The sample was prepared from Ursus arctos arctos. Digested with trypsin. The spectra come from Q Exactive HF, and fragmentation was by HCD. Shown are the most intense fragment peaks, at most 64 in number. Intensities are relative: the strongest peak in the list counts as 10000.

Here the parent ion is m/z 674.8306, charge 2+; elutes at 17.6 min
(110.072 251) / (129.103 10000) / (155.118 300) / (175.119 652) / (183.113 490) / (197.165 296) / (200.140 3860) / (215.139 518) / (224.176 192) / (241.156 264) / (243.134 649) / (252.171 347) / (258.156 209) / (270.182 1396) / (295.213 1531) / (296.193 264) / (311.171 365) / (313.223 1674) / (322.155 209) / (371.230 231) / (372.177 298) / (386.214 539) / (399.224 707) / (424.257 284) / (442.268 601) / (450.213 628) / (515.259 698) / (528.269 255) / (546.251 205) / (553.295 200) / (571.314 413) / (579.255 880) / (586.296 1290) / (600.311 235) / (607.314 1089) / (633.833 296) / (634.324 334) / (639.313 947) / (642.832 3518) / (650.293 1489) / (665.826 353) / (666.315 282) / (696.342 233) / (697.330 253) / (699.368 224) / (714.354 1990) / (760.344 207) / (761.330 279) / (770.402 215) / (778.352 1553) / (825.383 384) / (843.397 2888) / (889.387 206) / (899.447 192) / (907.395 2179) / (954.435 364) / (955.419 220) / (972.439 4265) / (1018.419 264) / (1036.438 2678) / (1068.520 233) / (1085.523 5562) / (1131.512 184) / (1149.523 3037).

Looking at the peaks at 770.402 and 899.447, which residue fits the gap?
That is a gap of 129.045, so it matches glutamate (E) (residue mass 129.043).

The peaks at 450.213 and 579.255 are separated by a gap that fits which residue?
The two peaks differ by 129.042; this matches glutamate (E), residue mass 129.043.

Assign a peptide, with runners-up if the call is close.
AKLEEQAEQM[+15.9949]R (very strong, 99%)

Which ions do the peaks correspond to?
y1 at 175.12, b2-NH3 at 183.11, b2 at 200.14, y2-CH4SO at 258.16, b3-H2O at 295.21, b3 at 313.22, y2 at 322.16, int. KLE at 371.23, int. LEE at 372.18, y3-CH4SO at 386.21, b4-H2O at 424.26, b4 at 442.27, y3 at 450.21, y4-CH4SO at 515.26, b5-H2O at 553.30, b5 at 571.31, y4 at 579.26, y5-CH4SO at 586.30, y10-CH4SO++ at 607.31, y10++ at 639.31, parent-CH4SO++ at 642.83, y5 at 650.29, parent-H2O++ at 665.83, parent-NH3++ at 666.32, b6 at 699.37, y6-CH4SO at 714.35, y6-H2O at 760.34, y6-NH3 at 761.33, b7 at 770.40, y6 at 778.35, y7-CH4SO at 843.40, y7-H2O at 889.39, b8 at 899.45, y7 at 907.40, y8-CH4SO at 972.44, y8-H2O at 1018.42, y8 at 1036.44, y9-CH4SO at 1085.52, y9-H2O at 1131.51, y9 at 1149.52

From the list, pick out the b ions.
b2, b3, b4, b5, b6, b7 and b8.

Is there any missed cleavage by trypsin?
Yes; the enzyme missed 1, after K2.

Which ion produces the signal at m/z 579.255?
You are looking at y4 at m/z 579.255, which corresponds to the last 4 residues (EQMR), charge 1+.